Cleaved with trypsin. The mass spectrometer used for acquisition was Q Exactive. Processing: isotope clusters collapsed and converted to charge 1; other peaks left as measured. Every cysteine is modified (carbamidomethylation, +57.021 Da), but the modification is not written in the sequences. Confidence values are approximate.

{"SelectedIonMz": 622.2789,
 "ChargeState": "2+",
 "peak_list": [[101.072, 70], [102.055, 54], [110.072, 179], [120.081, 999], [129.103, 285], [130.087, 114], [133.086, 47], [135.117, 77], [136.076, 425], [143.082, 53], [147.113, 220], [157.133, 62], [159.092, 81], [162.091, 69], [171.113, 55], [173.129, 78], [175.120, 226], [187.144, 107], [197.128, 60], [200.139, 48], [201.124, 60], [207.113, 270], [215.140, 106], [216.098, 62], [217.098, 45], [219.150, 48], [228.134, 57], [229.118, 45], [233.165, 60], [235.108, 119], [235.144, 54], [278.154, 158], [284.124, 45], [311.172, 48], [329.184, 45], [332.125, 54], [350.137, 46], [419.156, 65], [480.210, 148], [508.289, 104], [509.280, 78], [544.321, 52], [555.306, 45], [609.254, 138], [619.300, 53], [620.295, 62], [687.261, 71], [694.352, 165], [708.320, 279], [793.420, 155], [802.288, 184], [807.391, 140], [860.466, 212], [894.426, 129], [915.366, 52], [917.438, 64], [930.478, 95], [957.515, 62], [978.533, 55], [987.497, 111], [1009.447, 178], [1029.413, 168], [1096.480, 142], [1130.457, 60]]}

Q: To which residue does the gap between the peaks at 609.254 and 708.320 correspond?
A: The gap amounts to 99.066; the matching residue is valine (V) at residue mass 99.068.

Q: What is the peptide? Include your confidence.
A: FSDSVVQ[Deamidated]SDMK
ID confidence: 0.99

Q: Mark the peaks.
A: y1 at 147.113, y2 at 278.154, y4 at 480.210, y5 at 609.254, y6 at 708.320, y7 at 807.391, y8 at 894.426, y9 at 1009.447, y10 at 1096.480, b2 at 235.108, b3 at 350.137, y1-H2O at 129.103, y1-NH3 at 130.087, b2-H2O at 217.098, b3-H2O at 332.125, b4-H2O at 419.156, a2 at 207.113, int. VQ[Deamidated]-CO at 201.124, int. VQ[Deamidated] at 229.118, imm. F at 120.081

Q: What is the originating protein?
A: Heat shock cognate HSP70 protein (P20030), residues 78 to 88 (shared; other genes: 1).

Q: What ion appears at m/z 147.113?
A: m/z 147.113 is labelled y1, which refers to the last residue (K), charge 1+.

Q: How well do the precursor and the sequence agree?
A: A theoretical m/z of 622.2792 puts the error at -0.5 ppm.

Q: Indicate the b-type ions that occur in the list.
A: b2 and b3.